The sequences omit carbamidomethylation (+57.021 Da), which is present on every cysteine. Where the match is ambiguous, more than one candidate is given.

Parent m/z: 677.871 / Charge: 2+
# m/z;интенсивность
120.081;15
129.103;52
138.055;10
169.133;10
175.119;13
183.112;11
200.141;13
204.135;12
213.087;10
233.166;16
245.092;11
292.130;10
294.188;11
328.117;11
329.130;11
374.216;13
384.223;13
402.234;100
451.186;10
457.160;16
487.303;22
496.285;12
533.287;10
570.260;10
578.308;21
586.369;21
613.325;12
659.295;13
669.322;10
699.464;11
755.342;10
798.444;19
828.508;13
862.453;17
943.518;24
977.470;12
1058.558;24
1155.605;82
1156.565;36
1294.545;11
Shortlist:
  AKPDDELVIAQR	99%
Mods: none | Calculated monoisotopic mass: 1353.7252 Da | Specificity: one end was not made by the enzyme | Residues the ladder does not order: A1-K2, A10-Q11
Peak annotations: 175.119 (y1), 183.112 (b2-NH3), 200.141 (b2), 328.117 (int. PDD), 374.216 (y3), 457.160 (int. PDDE), 487.303 (y4), 578.308 (y10²⁺), 586.369 (y5), 699.464 (y6), 828.508 (y7), 943.518 (y8), 1058.558 (y9), 1155.605 (y10)

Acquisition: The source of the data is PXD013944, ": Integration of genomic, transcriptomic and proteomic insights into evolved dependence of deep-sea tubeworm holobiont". Experimental condition: organism: Paraescarpia echinospica with endosymbiont; material: trophosome; setting: deep-sea cold seep. Digest: trypsin. The instrument in this experiment was LTQ Orbitrap.